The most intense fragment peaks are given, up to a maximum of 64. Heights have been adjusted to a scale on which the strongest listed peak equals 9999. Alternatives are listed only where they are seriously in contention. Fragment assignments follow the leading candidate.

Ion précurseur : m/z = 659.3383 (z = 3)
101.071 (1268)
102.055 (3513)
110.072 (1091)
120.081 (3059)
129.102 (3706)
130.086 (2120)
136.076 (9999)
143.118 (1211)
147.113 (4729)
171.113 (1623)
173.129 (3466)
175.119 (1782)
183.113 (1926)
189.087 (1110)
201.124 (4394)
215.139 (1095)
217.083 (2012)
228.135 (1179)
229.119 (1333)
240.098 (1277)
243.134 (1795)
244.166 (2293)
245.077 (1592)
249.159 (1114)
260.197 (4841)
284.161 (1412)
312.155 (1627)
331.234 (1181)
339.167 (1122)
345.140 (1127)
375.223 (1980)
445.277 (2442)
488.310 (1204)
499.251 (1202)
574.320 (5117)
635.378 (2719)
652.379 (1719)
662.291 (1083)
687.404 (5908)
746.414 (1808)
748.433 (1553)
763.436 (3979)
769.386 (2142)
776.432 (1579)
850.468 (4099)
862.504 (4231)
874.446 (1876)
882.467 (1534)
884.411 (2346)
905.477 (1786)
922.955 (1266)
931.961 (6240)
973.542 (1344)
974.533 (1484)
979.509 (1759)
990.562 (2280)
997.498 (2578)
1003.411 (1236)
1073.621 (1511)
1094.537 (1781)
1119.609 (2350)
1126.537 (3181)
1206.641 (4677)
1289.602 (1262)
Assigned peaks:
y1	147.11
y2	260.20
y3	331.23
y4	445.28
y5	574.32
y6	687.40
y7	850.47
y8	979.51
y9	1094.54
y15(2+)	874.45
y16(2+)	931.96
b2	229.12
b6	652.38
b8	882.47
b9	997.50
b9(2+)	499.25
b10	1126.54
b11	1289.60
y1-H2O	129.10
y1-NH3	130.09
y16-H2O(2+)	922.96
a2	201.12
int. IT	215.14
int. ED-CO	217.08
int. LE	243.13
int. ED	245.08
imm. E	102.06
imm. Y	136.08
Putative peptide: LN[+0.9840]GRPITEDEYLENALK
Reliability: 98%
Lower-ranked matches: none found
Modifications: deamidation on N2
Chemical formula: C86H138N22O31
Matched intensity: 55%
Cleavages seen: 12 of 16
Taxon: Mus musculus
Residues the ladder does not order: G3-I6, T7-E8

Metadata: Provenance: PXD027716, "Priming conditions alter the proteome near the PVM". The specimen is from Mus musculus. Conditions of this sample: strain: T. gondii ME49 expressing GFP and luciferase; material: bone marrow-derived dendritic cells; treatment: Toxoplasma gondii infection; time: 2 h post-infection. Enzymatic digestion was performed using trypsin. The measurements used Q Exactive HF as the mass spectrometer and HCD for fragmentation.